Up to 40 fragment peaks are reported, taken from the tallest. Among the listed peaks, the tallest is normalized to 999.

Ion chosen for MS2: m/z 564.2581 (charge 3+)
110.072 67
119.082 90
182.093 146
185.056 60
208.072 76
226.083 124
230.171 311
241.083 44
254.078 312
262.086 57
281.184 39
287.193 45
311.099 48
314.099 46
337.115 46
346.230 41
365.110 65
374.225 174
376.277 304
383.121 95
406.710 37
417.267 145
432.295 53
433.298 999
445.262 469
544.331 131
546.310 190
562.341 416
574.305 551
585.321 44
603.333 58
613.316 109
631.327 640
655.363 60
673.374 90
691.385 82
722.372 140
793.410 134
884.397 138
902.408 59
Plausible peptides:
1) [+229.1629]-GSAEGSS[+79.9663]DEEGK[+229.1629] (fair, 70%)
2) [+229.1629]-GSAEGS[+79.9663]SDEEGK[+229.1629] (speculative, 30%)
Same sequence; the site is what is uncertain.
From protein: Hepatoma-derived growth factor (Hdgf, P51859)
Residues: 127-138
Peak identities, assuming the first:
433.298  y2
631.327  b5
574.305  b4
445.262  b3
562.341  y3
230.171  intact tag
376.277  y1
546.310  a4
374.225  b2
417.267  a3
544.331  y3-18
613.316  b5-18
673.374  y4-18
691.385  y4
902.408  b8-98
603.333  a5
287.193  b1
346.230  a2

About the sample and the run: Derived from Mus musculus. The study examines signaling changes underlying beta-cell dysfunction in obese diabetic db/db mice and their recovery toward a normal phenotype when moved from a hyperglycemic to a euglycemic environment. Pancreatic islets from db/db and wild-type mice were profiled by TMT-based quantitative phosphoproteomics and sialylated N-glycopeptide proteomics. Conditions of this sample: strain: C57BL/6J; material: pancreatic islets.